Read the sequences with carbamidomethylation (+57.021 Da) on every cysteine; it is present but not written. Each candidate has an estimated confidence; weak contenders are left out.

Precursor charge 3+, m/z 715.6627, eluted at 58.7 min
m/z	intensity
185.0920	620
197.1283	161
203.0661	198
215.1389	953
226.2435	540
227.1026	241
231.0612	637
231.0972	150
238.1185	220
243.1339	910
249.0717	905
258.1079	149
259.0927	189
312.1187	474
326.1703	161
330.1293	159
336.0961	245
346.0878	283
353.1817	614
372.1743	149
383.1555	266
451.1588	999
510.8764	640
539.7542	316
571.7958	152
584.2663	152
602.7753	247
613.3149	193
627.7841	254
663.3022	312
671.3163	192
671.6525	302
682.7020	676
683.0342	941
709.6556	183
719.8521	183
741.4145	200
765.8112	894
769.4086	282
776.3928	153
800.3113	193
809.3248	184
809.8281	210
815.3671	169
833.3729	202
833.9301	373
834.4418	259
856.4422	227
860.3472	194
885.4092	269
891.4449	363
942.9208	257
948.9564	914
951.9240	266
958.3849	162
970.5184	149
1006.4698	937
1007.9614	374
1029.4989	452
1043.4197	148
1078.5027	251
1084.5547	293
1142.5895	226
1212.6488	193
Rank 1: LEEQKIDLDKPEVEDDDD, very strong, 99%
Elemental formula: C89H141N21O40; Cleavages seen: 11 of 17; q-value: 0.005; Termini: one end was not made by the enzyme
Peak annotations:
249.07 → y(2)
951.92 → y(16)++
243.13 → b(2)
372.17 → b(3)
741.41 → b(6)
856.44 → b(7)
1084.55 → b(9)
1212.65 → b(10)
769.41 → b(13)++
833.93 → b(14)++
891.44 → b(15)++
948.96 → b(16)++
1006.47 → b(17)++
231.06 → y(2)-H2O
346.09 → y(3)-H2O
1043.42 → y(9)-H2O
942.92 → y(16)-H2O++
215.14 → a(2)
709.66 → prec-H2O+++
326.17 → int. PEV

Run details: The biological material was derived from Arabidopsis thaliana. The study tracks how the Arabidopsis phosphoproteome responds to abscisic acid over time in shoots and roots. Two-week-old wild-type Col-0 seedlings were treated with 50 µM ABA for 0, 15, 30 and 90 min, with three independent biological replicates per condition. Sample details: strain: Col-0; genotype: wild type; material: root; treatment: abscisic acid (ABA); dose: 50 µM; time: 0 min; extract: phosphopeptide enrichment (HAMMOC). The proteins were cleaved with trypsin. Instrument and fragmentation method: Q Exactive, HCD.